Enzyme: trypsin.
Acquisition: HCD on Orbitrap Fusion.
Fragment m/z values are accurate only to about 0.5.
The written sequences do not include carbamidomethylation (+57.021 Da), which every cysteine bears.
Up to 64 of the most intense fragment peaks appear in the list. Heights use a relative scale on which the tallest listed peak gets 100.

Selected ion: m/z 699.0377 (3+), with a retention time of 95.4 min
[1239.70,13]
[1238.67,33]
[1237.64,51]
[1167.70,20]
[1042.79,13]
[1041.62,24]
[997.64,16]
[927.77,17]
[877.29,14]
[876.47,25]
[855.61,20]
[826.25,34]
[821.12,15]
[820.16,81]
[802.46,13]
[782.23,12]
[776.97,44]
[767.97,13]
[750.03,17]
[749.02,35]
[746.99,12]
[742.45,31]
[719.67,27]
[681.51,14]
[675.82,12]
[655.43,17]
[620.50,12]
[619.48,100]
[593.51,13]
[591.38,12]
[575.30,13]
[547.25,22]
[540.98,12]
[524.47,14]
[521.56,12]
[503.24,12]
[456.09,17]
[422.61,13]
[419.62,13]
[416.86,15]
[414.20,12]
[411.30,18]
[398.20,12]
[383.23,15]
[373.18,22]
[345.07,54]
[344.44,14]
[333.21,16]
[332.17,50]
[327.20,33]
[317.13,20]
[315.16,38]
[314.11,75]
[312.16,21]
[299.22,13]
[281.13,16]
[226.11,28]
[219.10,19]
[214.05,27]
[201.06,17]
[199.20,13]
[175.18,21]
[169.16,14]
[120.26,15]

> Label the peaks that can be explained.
{"175.18": "y1", "312.16": "y2", "411.30": "y3", "524.47": "y4", "655.43": "y5", "742.45": "y6", "855.61": "y7", "1041.62": "y9", "521.56": "y9^2+", "1237.64": "y11", "619.48": "y11^2+", "719.67": "y13^2+", "826.25": "y15^2+", "219.10": "b2", "332.17": "b3", "201.06": "b2-H2O", "314.11": "b3-H2O", "1042.79": "y9 M+1", "1238.67": "y11 M+1"}

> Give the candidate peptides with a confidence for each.
#1 MSILVNAEPVDALSMLVHR, confident